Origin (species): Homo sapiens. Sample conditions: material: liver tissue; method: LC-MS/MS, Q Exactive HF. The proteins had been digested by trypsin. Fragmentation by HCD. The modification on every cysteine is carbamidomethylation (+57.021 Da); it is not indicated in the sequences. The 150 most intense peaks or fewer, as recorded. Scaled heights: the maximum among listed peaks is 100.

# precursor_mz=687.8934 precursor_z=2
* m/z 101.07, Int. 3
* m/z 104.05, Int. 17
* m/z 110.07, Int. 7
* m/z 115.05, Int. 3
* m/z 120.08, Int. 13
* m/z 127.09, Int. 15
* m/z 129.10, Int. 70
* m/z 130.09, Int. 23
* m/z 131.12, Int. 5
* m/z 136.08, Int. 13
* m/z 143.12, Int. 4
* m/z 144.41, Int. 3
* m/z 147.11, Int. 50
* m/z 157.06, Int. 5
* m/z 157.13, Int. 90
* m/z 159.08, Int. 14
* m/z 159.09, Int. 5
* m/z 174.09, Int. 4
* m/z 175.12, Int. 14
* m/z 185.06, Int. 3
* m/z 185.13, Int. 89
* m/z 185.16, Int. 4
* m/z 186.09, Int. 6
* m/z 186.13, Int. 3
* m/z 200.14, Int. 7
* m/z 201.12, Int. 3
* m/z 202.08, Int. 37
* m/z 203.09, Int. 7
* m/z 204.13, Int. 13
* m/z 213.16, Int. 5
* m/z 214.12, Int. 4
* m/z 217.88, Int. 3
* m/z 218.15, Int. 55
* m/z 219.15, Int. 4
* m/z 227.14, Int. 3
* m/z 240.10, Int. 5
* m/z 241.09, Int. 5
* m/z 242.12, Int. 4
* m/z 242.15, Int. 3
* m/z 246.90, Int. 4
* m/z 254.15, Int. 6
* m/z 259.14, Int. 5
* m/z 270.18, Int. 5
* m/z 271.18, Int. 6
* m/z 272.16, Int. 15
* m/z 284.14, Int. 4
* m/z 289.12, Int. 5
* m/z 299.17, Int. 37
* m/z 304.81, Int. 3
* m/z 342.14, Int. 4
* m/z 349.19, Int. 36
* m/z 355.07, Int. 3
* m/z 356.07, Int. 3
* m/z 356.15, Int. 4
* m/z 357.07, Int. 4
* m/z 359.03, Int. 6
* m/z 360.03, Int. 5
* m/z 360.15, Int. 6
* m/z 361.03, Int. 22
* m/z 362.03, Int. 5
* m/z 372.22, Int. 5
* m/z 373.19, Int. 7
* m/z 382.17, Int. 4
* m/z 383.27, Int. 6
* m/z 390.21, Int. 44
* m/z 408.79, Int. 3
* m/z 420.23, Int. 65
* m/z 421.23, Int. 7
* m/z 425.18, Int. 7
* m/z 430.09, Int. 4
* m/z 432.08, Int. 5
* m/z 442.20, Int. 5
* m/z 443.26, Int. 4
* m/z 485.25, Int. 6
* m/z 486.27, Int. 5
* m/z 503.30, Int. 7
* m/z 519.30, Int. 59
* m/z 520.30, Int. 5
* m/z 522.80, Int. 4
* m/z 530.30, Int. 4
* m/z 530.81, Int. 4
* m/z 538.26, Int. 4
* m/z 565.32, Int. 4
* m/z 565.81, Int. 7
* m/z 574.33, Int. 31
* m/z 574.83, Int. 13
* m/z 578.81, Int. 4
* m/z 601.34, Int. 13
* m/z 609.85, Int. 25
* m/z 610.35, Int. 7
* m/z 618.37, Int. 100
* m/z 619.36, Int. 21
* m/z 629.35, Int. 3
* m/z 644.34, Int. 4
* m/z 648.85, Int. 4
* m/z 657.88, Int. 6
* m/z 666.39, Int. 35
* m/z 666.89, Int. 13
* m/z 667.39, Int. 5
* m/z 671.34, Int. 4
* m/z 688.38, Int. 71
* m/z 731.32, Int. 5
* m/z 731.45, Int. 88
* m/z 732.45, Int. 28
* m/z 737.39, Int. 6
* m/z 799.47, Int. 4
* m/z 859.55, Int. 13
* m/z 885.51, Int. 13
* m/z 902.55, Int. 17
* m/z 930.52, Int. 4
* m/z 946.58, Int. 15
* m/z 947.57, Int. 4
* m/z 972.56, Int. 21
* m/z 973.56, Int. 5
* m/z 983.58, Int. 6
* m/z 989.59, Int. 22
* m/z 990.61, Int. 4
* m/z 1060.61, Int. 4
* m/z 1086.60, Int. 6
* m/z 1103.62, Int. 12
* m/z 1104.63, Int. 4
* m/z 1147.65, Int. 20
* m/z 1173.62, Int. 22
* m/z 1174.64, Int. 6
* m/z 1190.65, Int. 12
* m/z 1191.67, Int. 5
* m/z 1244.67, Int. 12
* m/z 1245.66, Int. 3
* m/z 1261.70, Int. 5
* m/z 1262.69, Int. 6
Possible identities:
1. IASNSK(+43.01)IVVAMAK (confident, 99%)
Formula: C59H107N17O18S; Protein: Enoyl-CoA hydratase, mitochondrial (ECHS1, P30084); Residues whose order the peaks leave open: none
Assignments: 147.11 y1; 218.15 y2; 349.19 y3; 420.23 y4; 519.30 y5; 618.37 y6; 731.45 y7; 902.55 y8; 989.59 y9; 1103.62 y10; 1190.65 y11; 1261.70 y12; 185.13 b2; 272.16 b3; 644.34 b6; 129.10 y1-H2O; 130.09 y1-NH3; 200.14 y2-H2O; 201.12 y2-NH3; 601.34 y6-NH3; 443.26 y8-NH3 2+; 972.56 y9-NH3; 1086.60 y10-NH3; 1173.62 y11-NH3; 1244.67 y12-NH3; 254.15 b3-H2O; 157.13 a2; 159.08 internal AS; 174.09 internal SN-CO; 185.16 internal IV-CO; 202.08 internal SN; 203.09 internal AM; 213.16 internal IV; 259.14 internal SK(+43.01); 270.18 internal VVA; 289.12 internal SNS; 360.15 internal ASNS; 373.19 internal NSK(+43.01); 383.27 internal IVVA; 104.05 imm(M); 186.13 b2 iso1; 219.15 y2 iso1; 421.23 y4 iso1; 520.30 y5 iso1; 619.36 y6 iso1; 732.45 y7 iso1; 973.56 y9-NH3 iso1; 1104.63 y10 iso1; 1191.67 y11 iso1